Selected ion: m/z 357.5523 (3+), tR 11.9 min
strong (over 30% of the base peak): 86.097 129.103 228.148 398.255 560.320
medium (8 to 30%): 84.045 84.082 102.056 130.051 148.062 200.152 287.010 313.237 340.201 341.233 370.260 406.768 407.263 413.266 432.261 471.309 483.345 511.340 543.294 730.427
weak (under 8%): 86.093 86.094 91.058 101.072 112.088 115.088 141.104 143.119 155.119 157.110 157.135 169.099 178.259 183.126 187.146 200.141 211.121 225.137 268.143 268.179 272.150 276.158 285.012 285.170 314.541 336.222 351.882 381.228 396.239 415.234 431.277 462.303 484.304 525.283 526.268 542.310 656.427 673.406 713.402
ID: RALGLQRKE
Confidence: confident
Molecular formula: C45H83N17O13
Calculated mass: 1069.6356 Da
Precursor mass error: -0.5 ppm
Bond coverage: 7 of 8
Measured neutral mass: 1069.635 Da
Residues whose order the peaks leave open: R1-A2
Peak identities: imm. E-H2O 84.045, imm. K-NH3 84.082, imm. L/I 86.097, imm. Q 101.072, imm. E 102.056, imm. R-NH3 112.088, y1-H2O+ 130.051, y1+ 148.062, a2+ 200.152, b2-NH3+ 211.121, b2+ 228.148, y4-NH3++ 272.150, y2+ 276.158, int(QR) 285.170, a3+ 313.237, b3+ 341.233, parent-NH3+++ 351.882, a4+ 370.260, b4-NH3+ 381.228, b4+ 398.255, int(QRK) 413.266, y3-NH3+ 415.234, y3+ 432.261, b8++ 462.303, a5+ 483.345, b5+ 511.340, y4-H2O+ 542.310, y4-NH3+ 543.294, y4+ 560.320, y5+ 673.406, y6-NH3+ 713.402, y6+ 730.427

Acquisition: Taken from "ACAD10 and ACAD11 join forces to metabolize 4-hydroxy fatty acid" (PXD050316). The material is from Homo sapiens. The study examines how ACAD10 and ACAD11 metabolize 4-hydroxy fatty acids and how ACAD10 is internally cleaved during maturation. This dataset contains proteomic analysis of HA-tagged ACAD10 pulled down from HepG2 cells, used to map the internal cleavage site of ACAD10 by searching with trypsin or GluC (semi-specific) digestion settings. Sample conditions: material: cell lysate affinity pull-down; extract: anti-HA pull-down. Peptides were generated by digestion with Glu-C. Instrument: Orbitrap Fusion Lumos; fragmentation: HCD.